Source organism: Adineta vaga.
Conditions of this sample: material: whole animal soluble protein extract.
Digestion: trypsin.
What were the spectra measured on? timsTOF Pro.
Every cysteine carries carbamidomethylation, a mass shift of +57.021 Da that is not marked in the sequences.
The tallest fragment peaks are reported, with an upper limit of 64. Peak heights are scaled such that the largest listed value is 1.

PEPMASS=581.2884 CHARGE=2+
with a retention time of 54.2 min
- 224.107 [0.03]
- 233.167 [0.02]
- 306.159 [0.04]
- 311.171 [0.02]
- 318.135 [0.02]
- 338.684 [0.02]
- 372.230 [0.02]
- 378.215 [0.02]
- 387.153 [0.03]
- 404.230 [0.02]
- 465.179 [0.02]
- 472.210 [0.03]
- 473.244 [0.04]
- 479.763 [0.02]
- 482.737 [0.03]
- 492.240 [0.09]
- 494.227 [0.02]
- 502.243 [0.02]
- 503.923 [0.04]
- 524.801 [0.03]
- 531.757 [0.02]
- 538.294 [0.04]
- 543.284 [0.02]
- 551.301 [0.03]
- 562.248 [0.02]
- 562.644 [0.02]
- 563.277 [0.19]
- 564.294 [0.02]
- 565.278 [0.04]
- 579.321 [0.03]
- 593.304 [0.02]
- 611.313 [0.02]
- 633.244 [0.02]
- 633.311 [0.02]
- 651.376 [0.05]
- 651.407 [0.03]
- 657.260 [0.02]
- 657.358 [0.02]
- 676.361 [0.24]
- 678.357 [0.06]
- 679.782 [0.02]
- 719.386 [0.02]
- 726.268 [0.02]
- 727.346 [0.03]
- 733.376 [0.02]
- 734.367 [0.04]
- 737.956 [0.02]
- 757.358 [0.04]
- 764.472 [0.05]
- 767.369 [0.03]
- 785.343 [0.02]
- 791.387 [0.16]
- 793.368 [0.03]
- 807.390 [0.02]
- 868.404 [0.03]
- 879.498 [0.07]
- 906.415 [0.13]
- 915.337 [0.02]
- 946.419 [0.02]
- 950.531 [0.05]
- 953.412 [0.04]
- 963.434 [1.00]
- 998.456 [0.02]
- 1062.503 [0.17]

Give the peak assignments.
y2 (306.159), y5^2 (338.684), int(VGDD) (387.153), y3 (492.240), y9^2 (531.757), y4 (563.277), y5 (676.361), y6 (791.387), y7 (906.415), y8 (963.434), y9 (1062.503)

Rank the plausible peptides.
VVGDDIAWMR
Chance of being right: 99%

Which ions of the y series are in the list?
y2, y3, y4, y5, y6, y7, y8 and y9.

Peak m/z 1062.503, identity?
The m/z 1062.503 peak is y9, meaning the last 9 residues (VGDDIAWMR), charge 1+.

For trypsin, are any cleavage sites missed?
None were missed.